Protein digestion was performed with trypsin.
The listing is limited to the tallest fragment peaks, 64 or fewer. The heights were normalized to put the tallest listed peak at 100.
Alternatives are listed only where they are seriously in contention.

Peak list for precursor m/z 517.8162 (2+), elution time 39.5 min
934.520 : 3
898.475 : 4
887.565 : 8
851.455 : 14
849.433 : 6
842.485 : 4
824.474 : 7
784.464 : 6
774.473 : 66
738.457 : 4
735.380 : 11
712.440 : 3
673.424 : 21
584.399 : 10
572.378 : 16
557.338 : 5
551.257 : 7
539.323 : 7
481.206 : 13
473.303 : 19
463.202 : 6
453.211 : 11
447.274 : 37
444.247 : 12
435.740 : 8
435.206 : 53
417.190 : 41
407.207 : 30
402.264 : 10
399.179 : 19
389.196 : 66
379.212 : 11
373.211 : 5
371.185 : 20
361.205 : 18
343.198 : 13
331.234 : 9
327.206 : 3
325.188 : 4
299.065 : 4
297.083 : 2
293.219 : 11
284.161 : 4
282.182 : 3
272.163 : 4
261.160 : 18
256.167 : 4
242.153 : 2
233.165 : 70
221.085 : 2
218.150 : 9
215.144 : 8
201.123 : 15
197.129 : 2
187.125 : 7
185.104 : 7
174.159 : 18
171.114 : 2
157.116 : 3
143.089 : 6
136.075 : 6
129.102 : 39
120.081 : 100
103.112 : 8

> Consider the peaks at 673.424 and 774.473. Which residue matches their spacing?
The step is 101.049; threonine (T) has residue mass 101.048 and matches it.

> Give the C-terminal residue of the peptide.
The residue is lysine (K).

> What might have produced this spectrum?
FLTTVAALAK (confident, 99%)

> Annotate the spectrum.
F immonium = 120.081; y1-H2O = 129.102; y2-NH3 = 201.123; y2 = 218.150; a2 = 233.165; int(AAL) = 256.167; b2 = 261.160; int(TVA) = 272.163; y3 = 331.234; int(TVAA) = 343.198; int(TTVA) = 373.211; y6 = 572.378; y7 = 673.424; y8 = 774.473; y9 = 887.565